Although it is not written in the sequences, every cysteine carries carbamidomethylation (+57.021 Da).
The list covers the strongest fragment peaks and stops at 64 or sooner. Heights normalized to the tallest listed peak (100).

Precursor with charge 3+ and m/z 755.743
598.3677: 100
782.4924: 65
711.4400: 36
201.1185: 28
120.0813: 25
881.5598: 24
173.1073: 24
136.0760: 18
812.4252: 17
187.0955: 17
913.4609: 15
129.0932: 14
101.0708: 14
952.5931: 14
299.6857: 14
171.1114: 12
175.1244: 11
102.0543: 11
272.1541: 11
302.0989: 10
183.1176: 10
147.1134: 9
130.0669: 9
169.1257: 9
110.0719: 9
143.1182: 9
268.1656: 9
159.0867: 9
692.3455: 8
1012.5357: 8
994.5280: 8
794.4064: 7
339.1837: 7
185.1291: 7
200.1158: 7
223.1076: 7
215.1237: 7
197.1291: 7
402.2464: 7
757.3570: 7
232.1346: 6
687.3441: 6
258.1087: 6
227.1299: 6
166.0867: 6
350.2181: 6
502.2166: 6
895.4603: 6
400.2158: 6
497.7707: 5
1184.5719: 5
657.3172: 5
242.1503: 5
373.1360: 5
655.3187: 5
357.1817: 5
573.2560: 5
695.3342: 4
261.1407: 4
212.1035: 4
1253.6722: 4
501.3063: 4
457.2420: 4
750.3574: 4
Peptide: SLAQGQQVTVDGEAVALPVAVGR
Assignment confidence: confident
Competing matches: none
Modifications: none | Molecular formula: C97H165N29O33 | Calculated monoisotopic mass: 2264.2125 Da | Intensity explained: 63% | Cleavages seen: 15 of 22 | Species: Homo sapiens | Observed mass: 2264.207 Da | Termini: one end was not made by the enzyme | Stretches of unproven order: S1-L2, Q6-V8, D11-G12, A20-R23
Assigned peaks: 402.2464: y4 | 501.3063: y5 | 598.3677: y6 | 299.6857: y6^2 | 711.4400: y7 | 782.4924: y8 | 881.5598: y9 | 952.5931: y10 | 1253.6722: y13 | 201.1185: b2 | 272.1541: b3 | 400.2158: b4 | 457.2420: b5 | 812.4252: b8 | 913.4609: b9 | 1012.5357: b10 | 1184.5719: b12 | 695.3342: b7-18 | 794.4064: b8-18 | 895.4603: b9-18 | 994.5280: b10-18 | 143.1182: int(AV-28) | 171.1114: int(AV) | 185.1291: int(LA) | 197.1291: int(PV) | 242.1503: int(AVA) | 258.1087: int(GEA) | 268.1656: int(PVA) | 302.0989: int(DGE) | 373.1360: int(DGEA) | 101.0708: imm Q | 102.0543: imm E

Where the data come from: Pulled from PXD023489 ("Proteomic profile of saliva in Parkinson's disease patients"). Organism(s): Homo sapiens. Recorded for this sample: material: saliva. The peptides come from proteins digested with trypsin. Instrument = Q Exactive.